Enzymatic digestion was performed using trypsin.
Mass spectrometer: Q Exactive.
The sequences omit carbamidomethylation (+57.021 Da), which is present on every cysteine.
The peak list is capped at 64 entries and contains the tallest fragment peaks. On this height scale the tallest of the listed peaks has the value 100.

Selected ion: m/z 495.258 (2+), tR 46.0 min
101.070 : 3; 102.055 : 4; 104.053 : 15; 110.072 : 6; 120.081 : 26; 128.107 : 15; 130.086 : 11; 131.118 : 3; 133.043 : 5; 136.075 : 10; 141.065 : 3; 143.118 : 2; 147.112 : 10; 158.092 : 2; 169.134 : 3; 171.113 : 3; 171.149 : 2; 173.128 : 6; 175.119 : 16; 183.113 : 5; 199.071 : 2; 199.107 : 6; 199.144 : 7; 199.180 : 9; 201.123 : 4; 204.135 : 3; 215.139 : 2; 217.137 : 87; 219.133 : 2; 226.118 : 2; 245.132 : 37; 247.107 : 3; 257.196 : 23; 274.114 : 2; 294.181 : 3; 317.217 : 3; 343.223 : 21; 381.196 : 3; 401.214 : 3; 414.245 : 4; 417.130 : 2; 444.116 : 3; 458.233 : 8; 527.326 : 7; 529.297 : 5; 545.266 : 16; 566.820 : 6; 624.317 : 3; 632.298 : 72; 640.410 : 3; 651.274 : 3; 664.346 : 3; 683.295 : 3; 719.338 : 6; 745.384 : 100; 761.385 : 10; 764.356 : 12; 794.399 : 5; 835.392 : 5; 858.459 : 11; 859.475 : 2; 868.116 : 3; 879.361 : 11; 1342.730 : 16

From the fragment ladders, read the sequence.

Precursor record: m/z 495.258 | charge 2+ | neutral mass 988.501 Da.

Reading the y ions from the C-terminus, with water plus a proton (19.018) as the start:
y1 175.119: +156.101 = R
y3 401.214: +226.095 = possibly E + P (order not shown)
y4 458.233: +57.019 = G
y5 545.266: +87.033 = S
y6 632.298: +87.032 = S
y7 745.384: +113.086 = L/I
y8 858.459: +113.075 = L/I
Last y ion to whole peptide (MH+): 131.05 = M

What the steps support is MLLSSG[226.095 Da]R; they leave the rest open. L = Leu or Ile.

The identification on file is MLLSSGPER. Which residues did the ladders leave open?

The gap of 226.095 is PE, calculated 226.095.
The peptide's calculated mass is 988.501 Da.

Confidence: 99%
Assigned peaks: y1 (175.119); y3 (401.214); y4 (458.233); y5 (545.266); y6 (632.298); y7 (745.384); y8 (858.459); b2 (245.132); y1-NH3 (158.092); a2 (217.137); internal LS-CO (173.128); internal LS-H2O (183.113); internal LS (201.123); immonium E (102.055); immonium M (104.053)